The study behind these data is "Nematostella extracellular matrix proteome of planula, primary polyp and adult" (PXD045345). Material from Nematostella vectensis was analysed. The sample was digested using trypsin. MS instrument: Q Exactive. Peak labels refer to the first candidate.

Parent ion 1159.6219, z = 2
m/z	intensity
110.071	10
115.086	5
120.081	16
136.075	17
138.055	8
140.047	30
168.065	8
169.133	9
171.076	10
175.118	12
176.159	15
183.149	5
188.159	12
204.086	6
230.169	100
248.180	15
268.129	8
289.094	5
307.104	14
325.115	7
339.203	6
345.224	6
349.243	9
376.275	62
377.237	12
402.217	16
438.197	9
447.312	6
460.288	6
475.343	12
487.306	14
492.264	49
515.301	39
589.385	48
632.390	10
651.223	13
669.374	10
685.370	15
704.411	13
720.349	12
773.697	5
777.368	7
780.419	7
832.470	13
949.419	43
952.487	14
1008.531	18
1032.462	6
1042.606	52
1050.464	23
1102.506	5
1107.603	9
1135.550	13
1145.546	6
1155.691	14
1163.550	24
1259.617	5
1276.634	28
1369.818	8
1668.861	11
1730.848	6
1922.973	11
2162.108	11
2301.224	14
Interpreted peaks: 376.28 = y1, 475.34 = y2, 589.39 = y3, 704.41 = y4, 832.47 = y5, 1042.61 = y7, 1155.69 = y8, 1369.82 = y10, 377.24 = b1, 492.26 = b2, 720.35 = b5, 777.37 = b6, 949.42 = b8, 1050.46 = b9, 1163.55 = b10, 1276.63 = b11, 1032.46 = b9-H2O, 1145.55 = b10-H2O, 1259.62 = b11-NH3, 349.24 = a1, 1135.55 = a10, 339.20 = internal PIQ, 120.08 = imm. F, 230.17 = cleaved tag
Candidate: (+229.16)-FDGGNGGDTILPIQDNVK(+229.16) (99%)
Modifications: a TMT 6/10/11-plex tag on the N-terminus and a TMT 6/10/11-plex tag on K18
Molecular formula: C96[13C]8H166N24[15N]2O33
Matched intensity: 56%
Bonds covered: 13 of 17